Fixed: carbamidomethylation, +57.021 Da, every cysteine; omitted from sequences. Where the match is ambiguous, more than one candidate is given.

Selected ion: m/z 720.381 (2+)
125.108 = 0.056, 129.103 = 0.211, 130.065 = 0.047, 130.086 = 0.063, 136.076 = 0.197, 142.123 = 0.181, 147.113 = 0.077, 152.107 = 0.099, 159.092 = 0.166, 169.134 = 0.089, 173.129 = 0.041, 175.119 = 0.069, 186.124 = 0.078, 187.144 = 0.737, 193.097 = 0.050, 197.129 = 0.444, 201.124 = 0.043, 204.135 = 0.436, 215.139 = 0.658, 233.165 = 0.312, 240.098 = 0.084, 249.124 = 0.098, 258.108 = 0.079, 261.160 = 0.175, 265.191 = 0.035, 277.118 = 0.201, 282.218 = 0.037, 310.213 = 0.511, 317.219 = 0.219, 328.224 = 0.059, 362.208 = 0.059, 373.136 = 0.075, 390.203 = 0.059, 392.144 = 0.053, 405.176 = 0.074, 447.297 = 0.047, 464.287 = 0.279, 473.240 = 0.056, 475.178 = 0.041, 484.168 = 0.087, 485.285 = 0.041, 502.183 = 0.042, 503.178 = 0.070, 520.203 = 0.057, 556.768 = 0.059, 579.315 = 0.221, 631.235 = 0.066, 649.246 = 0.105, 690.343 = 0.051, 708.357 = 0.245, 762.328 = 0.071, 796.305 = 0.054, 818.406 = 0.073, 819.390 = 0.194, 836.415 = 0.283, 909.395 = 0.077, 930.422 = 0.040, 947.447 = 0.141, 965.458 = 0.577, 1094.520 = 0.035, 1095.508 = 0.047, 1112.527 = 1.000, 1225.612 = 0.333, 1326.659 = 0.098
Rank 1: LTIFEQEN[+0.9840]FLGK [99%]
Modifications: deamidation on N8 | Intensity explained: 82% | Cleavages seen: 11 of 11 | Protein: Beta-crystallin A4 (CRYBA4, P53673) | Protein positions: 107-118 | Organism: Homo sapiens | Order not fixed by the main ion series: none
Peak annotations: 129.103: y1-18; 130.086: y1-17; 147.113: y1; 186.124: y2-18; 187.144: a2; 197.129: b2-18; 204.135: y2; 215.139: b2; 233.165: internal IF-28; 240.098: internal EQ-18; 249.124: internal FE-28; 258.108: internal EQ; 261.160: internal IF; 277.118: internal FE; 310.213: b3-18; 317.219: y3; 328.224: b3; 362.208: internal TIF; 373.136: internal QEN[+0.9840]; 390.203: internal IFE; 392.144: internal EN[+0.9840]F; 405.176: internal FEQ; 464.287: y4; 502.183: internal EQEN[+0.9840]; 520.203: internal QEN[+0.9840]F; 556.768: y9(2+); 579.315: y5; 690.343: y6-18; 708.357: y6; 818.406: y7-18; 819.390: y7-17; 836.415: y7; 947.447: y8-18; 965.458: y8; 1094.520: y9-18; 1095.508: y9-17; 1112.527: y9; 1225.612: y10; 1326.659: y11

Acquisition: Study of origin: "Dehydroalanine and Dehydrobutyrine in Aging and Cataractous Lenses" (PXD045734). The sample derives from Homo sapiens. Conditions of this sample: material: lens fiber cells; extract: urea-insoluble fraction; lens region: outer nucleus. The enzyme used for digestion was trypsin. Which instrument and fragmentation? Q Exactive and HCD.